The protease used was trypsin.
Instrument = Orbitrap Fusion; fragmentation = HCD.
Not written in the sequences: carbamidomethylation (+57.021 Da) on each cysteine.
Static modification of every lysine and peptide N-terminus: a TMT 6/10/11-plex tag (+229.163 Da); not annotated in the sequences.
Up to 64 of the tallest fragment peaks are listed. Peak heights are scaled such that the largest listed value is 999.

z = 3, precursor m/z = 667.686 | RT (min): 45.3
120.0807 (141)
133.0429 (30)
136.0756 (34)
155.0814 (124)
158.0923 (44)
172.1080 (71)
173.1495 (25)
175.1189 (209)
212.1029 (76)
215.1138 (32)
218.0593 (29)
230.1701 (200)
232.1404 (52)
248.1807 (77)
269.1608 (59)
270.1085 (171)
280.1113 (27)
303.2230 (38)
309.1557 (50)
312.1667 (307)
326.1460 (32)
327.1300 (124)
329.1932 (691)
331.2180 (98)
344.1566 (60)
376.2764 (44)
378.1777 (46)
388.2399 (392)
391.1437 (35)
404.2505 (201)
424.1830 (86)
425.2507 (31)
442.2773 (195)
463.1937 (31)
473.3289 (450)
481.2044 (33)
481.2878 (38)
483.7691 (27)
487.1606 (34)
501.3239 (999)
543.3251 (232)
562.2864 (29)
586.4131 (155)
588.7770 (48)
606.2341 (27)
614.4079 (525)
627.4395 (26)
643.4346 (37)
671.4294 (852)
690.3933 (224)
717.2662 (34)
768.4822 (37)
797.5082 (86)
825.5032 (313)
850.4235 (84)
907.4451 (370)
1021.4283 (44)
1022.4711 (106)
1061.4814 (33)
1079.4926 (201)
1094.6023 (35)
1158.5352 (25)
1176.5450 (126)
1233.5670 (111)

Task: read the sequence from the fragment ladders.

The precursor m/z of 667.686 at charge 3+ translates to a neutral mass of 2000.036 Da.

The y series goes from the C-terminus, and its starting value is water plus a proton (19.018):
y1 175.1189: +156.1011 = R
y2 232.1404: +57.0215 = G
y3 329.1932: +97.0528 = P
y4 442.2773: +113.0841 = L/I
y5 543.3251: +101.0478 = T
y6 690.3933: +147.0682 = F
y7 850.4235: +160.0302 = C(+57.02)
y8 907.4451: +57.0216 = G
y9 1022.4711: +115.0260 = D
y10 1079.4926: +57.0215 = G
y11 1176.5450: +97.0524 = P
y12 1233.5670: +57.0220 = G
Spacing between the final y ion and MH+: 767.48 = an open gap

b ions: N-terminus first, starting mass one proton (1.007):
b1 331.2180: +330.2107 = T with the terminal +229.16
b2 388.2399: +57.0219 = G
b3 501.3239: +113.0840 = L/I
b4 614.4079: +113.0840 = L/I
b5 671.4294: +57.0215 = G
b6 768.4822: +97.0528 = P
b7 825.5032: +57.0210 = G
b? 1094.6023: +269.0991 = an open gap

Peptide match TGLLGPGPGDGCFTLPGR; calc. mass 2000.035 Da. The steps do not tell L from I, so the letters chosen there are not shown by the ladders.

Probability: 99%
Peak identities: y1 +R at 175.1189; y2 +G at 232.1404; y3 +P at 329.1932; y4 +L at 442.2773; y5 +T at 543.3251; y6 +F at 690.3933; y7 +C at 850.4235; y8 +G at 907.4451; y9 +D at 1022.4711; y10 +G at 1079.4926; y11 +P at 1176.5450; y11++ at 588.7770; y12 +G at 1233.5670; b1 +T at 331.2180; b2 +G at 388.2399; b3 +L at 501.3239; b4 +L at 614.4079; b5 +G at 671.4294; b6 +P at 768.4822; b7 +G at 825.5032; b10 +PGD at 1094.6023; y1-NH3 at 158.0923; y2-NH3 at 215.1138; y3-NH3 at 312.1667; y4-NH3 at 425.2507; y10-H2O at 1061.4814; y11-H2O at 1158.5352; a1 at 303.2230; a3 at 473.3289; a4 at 586.4131; a5 at 643.4346; a7 at 797.5082; internal GP at 155.0814; internal GPG at 212.1029; internal GC at 218.0593; internal PGD at 270.1085; internal GPGP at 309.1557; internal GPGD at 327.1300; internal PGPGD at 424.1830; internal PGPGDG at 481.2044; internal PGDGC at 487.1606; immonium F at 120.0807; immonium C(cam) at 133.0429; tag ion at 230.1701